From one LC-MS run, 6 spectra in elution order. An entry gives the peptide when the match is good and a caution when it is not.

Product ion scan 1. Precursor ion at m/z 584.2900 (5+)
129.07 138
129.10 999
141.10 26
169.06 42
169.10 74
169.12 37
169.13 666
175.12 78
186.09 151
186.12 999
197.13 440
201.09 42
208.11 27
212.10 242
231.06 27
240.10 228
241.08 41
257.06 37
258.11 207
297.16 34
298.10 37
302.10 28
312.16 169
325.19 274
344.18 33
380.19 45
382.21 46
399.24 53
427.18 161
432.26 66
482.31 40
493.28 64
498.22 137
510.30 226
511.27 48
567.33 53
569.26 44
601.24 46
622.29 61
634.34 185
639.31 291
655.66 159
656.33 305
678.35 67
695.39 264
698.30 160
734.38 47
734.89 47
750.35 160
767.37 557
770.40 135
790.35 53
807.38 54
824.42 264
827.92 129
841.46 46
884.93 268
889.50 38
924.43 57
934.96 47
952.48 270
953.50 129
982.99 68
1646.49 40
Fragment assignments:
  186.12 b2
  639.31 PNIGQE internal
  325.19 PNI internal
  952.48 b9
  884.93 y15++
  695.39 b7
  824.42 b8
  510.30 b5
  258.11 DAA internal
  634.34 y10++
  312.16 PVD internal
  427.18 PVDD internal
  655.66 y17+++
  498.22 PVDDA internal
  175.12 y1
  169.10 b2-NH3
  982.99 y17++
  678.35 b7-NH3
  432.26 y3
  493.28 b5-NH3
  567.33 b6
  734.38 y12++
  382.21 PNIG internal
  380.19 b4-NH3
  569.26 PVDDAA internal
  302.10 DDA internal
Match: GKPNIGQEQPVDDAAEVPQREPEKER as its M+1 isotope - 0.75; alternatively GKPNIGQEQ[Deamidated]PVDDAAEVPQREPEKER - 0.15
Organism: Homo sapiens

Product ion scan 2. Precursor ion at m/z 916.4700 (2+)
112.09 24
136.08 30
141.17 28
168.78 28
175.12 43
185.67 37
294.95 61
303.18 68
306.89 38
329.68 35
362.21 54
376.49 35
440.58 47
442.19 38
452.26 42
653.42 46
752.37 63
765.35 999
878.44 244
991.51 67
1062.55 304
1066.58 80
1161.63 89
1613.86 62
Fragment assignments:
  765.35 y6
  1062.55 y9
  878.44 y7
  1161.63 y10
  1066.58 b10
  303.18 y2
  991.51 y8
  752.37 b7-NH3
  175.12 y1
  136.08 Imm-Y
Match: GQENQLVALIPYSDQR as its M+1 isotope - 0.90
Matched intensity: 78% | Organism: Homo sapiens

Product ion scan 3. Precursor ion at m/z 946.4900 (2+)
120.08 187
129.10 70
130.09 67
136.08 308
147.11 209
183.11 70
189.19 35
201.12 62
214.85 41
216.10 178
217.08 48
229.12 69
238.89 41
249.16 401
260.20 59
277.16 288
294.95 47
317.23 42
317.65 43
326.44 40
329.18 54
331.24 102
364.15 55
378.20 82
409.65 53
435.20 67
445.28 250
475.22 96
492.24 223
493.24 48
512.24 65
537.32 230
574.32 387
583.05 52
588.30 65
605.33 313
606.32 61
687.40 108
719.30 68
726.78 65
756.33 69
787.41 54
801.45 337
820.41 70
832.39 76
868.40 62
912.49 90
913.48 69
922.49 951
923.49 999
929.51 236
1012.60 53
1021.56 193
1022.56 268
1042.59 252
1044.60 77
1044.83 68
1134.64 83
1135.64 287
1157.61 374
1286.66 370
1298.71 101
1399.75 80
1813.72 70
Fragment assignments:
  249.16 a2
  574.32 y5
  1157.61 y10
  1286.66 y11
  801.45 y7
  605.33 b5
  136.08 Imm-Y
  277.16 b2
  1042.59 y9
  445.28 y4
  929.51 y8
  492.24 b4
  147.11 y1
  216.10 TN internal
  687.40 y6
  331.24 y3
  475.22 b4-NH3
  378.20 b3
  1399.75 y12
  129.10 y1-H2O
  229.12 DL internal
  130.09 y1-NH3
  588.30 b5-NH3
  201.12 DL-CO internal
  260.20 y2
  329.18 ITN internal
Match: YITNLEDLQNIENALK as its M+1 isotope - 0.90
Matched intensity: 50% | Organism: Homo sapiens

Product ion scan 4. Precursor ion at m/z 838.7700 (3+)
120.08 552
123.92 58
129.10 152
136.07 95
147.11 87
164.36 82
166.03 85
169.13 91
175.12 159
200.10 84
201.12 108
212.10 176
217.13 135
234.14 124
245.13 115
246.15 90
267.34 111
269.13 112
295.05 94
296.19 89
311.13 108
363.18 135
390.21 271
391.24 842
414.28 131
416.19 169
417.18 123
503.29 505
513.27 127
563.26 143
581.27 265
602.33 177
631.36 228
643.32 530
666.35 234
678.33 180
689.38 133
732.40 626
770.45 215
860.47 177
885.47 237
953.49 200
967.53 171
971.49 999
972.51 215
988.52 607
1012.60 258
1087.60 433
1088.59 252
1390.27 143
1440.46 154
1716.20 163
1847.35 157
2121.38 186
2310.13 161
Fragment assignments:
  971.49 b9
  391.24 PPPV internal
  732.40 y7
  988.52 y9
  120.08 Imm-F
  503.29 y5
  1087.60 y10
  390.21 y4
  581.27 b5
  666.35 y12++
  631.36 y6
  953.49 b9-H2O
  678.33 b6
  860.47 y8
  212.10 PN internal
  416.19 b4-H2O
  175.12 y1
  563.26 b5-H2O
  217.13 FP-CO internal
  417.18 b4-NH3
  245.13 FP internal
  269.13 b3-H2O
  246.15 y2
  200.10 b2
Match: QASFFPPPVPNPFVQQTQIGSAR as its M+1 isotope - 0.85
Matched intensity: 61% | Organism: Homo sapiens

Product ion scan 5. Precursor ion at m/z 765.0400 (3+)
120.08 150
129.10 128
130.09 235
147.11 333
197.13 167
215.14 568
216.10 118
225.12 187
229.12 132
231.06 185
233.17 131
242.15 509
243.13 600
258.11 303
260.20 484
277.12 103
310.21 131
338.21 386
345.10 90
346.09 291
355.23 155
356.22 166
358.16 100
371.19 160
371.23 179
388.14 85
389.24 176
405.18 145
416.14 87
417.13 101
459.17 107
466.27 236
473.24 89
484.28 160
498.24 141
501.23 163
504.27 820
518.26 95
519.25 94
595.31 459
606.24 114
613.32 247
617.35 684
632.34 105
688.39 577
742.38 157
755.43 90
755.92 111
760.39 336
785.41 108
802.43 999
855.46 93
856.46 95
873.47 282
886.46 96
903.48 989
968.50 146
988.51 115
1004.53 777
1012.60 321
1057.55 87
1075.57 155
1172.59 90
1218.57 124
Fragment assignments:
  802.43 y7
  903.48 y8
  504.27 y4
  1004.53 y9
  617.35 y5
  243.13 b2
  688.39 y6
  215.14 a2
  242.15 LQ internal
  260.20 y2
  595.31 b5-H2O
  338.21 b3-H2O
  760.39 b6
  147.11 y1
  258.11 QE internal
  346.09 DDN[Deamidated] internal
  873.47 b7
  613.32 b5
  466.27 b4-H2O
  130.09 y1-NH3
  225.12 b2-H2O
  231.06 DD internal
  371.23 y3-H2O
  389.24 y3
  356.22 b3
  371.19 LQE internal
  484.28 b4
  742.38 b6-H2O
  1075.57 y10
  355.23 LLQ internal
  120.08 Imm-F
  405.18 QEF internal
  229.12 ID internal
  129.10 y1-H2O
  216.10 TN internal
  988.51 b8
  277.12 EF internal
  417.13 DDN[Deamidated]A internal
  358.16 IDE internal
  886.46 y8-NH3
  518.26 LQEF internal
  856.46 b7-H2O 13C
  855.46 b7-H2O
  1172.59 y11-H2O
  1057.55 y10-H2O
Match: ELLQEFIDDN[Deamidated]ATTNAIDELK - 0.98
Matched intensity: 85% | Organism: Homo sapiens

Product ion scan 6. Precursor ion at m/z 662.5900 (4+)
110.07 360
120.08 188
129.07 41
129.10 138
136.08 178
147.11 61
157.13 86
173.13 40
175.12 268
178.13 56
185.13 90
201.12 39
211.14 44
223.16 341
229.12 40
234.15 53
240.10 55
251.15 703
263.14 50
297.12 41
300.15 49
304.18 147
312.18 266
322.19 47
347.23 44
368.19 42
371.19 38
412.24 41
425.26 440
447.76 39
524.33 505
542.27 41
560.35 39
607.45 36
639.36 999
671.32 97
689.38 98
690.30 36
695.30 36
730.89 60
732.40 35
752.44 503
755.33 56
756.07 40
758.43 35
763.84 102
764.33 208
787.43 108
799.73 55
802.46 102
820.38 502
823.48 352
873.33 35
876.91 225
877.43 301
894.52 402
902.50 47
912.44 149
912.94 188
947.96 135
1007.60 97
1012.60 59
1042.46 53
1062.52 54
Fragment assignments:
  639.36 y5
  251.15 b2
  524.33 y4
  752.44 y6
  820.38 b14++
  425.26 y3
  894.52 y8
  110.07 Imm-H
  823.48 y7
  223.16 a2
  175.12 y1
  312.18 y2
  876.91 b15++
  764.33 b13++ 13C
  120.08 Imm-F
  912.94 b16++ 13C
  136.08 Imm-Y
  912.44 b16++
  304.18 b3-H2O
  947.96 b17++
  763.84 b13++
  1007.60 y9
  671.32 b6
  185.13 LA internal
  157.13 LA-CO internal
  755.33 b13-NH3++
  1042.46 b9
  300.15 ALD internal
  322.19 b3
  129.07 AG internal
  412.24 y7++
  542.27 b5
  229.12 LD internal
  447.76 y8++
  201.12 LD-CO internal
  371.19 AALD internal
  690.30 b12++
  758.43 y13-H2O++
Match: HLAGYEQQDAHEFLIAALDVLHR as its M+1 isotope - 0.90
Matched intensity: 82% | Organism: Homo sapiens

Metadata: The sample analysed here came from Homo sapiens. The proteins underwent trypsin digestion. Frag. method: HCD.